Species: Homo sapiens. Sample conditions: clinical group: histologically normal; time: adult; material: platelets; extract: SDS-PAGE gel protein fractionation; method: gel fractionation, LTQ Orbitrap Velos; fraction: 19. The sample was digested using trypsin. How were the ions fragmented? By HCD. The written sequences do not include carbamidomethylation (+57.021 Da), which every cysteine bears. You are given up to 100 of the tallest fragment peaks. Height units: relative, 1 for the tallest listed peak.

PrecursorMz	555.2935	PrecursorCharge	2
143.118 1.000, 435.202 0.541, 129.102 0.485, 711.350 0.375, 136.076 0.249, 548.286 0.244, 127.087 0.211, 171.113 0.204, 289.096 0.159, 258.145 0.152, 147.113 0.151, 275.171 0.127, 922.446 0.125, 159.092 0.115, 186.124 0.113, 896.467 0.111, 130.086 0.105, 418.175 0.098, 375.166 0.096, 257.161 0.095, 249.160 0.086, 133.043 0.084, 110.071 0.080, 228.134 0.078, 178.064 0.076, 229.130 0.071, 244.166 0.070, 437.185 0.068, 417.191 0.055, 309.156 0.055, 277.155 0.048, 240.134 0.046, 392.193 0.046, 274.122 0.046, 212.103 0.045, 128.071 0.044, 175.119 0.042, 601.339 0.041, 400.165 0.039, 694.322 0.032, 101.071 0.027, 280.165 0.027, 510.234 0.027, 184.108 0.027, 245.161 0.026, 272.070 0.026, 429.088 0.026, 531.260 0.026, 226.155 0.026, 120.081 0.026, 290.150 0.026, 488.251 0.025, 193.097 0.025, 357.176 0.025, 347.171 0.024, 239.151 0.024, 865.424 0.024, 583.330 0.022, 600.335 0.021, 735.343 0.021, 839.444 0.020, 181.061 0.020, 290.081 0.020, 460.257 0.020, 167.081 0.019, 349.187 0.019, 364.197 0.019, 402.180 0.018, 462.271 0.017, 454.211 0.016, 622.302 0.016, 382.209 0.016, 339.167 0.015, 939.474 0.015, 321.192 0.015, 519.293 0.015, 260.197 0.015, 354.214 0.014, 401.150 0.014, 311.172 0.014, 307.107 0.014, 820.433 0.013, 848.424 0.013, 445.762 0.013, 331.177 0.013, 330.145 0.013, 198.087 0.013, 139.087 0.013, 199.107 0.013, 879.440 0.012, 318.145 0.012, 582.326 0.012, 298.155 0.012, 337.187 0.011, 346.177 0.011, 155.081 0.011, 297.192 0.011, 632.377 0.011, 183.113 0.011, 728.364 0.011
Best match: [Carbamyl]-GLGKYICQK
Assignment confidence: very likely, 95%
Other possibilities: n/a
Modifications: carbamylation on the N-terminus; Formula: C48H80N14O14S; Error: +2.3 ppm; Explained intensity: 46%; Species: Homo sapiens; Observed mass: 1108.572 Da
Ions assigned: 101.07 -> immonium Q, 129.10 -> y1-H2O+, 130.09 -> y1-NH3+, 133.04 -> immonium C(cam), 136.08 -> immonium Y, 147.11 -> y1+, 186.12 -> a2+, 257.16 -> y2-H2O+, 258.15 -> y2-NH3+, 275.17 -> y2+, 349.19 -> int(GKY), 382.21 -> b4-NH3+, 402.18 -> int(ICQ), 417.19 -> y3-H2O+, 418.18 -> y3-NH3+, 435.20 -> y3+, 437.19 -> int(YIC), 462.27 -> int(LGKY), 531.26 -> y4-NH3+, 548.29 -> y4+, 694.32 -> y5-NH3+, 711.35 -> y5+, 839.44 -> y6+, 879.44 -> y7-NH3+, 896.47 -> y7+